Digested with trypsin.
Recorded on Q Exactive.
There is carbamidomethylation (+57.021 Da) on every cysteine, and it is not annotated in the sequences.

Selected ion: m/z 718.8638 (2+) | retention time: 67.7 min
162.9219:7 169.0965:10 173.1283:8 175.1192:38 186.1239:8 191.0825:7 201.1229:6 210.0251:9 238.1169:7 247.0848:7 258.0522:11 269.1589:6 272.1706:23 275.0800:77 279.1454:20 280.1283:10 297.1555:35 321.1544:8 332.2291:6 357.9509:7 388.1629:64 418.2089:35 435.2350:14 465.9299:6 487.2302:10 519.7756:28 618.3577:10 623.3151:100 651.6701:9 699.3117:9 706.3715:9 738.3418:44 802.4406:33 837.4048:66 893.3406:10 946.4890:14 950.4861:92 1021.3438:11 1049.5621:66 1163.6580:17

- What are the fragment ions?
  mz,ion
175.1192,y(1)+
435.2350,y(3)+
623.3151,y(5)+
738.3418,y(6)+
837.4048,y(7)+
950.4861,y(8)+
1049.5621,y(9)+
275.0800,b(2)+
388.1629,b(3)+
487.2302,b(4)+
321.1544,y(2)-NH3+
418.2089,y(3)-NH3+
258.0522,b(2)-NH3+
247.0848,a(2)+

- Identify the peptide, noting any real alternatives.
  NCIVLVDSTPYR
Confidence in the match: confident

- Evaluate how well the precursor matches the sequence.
  Against the calculated m/z of 718.8638, the error is +0.1 ppm.

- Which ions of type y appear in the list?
  y1, y3, y5, y6, y7, y8 and y9.

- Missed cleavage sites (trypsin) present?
  Count: 0.

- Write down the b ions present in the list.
  b2, b3 and b4.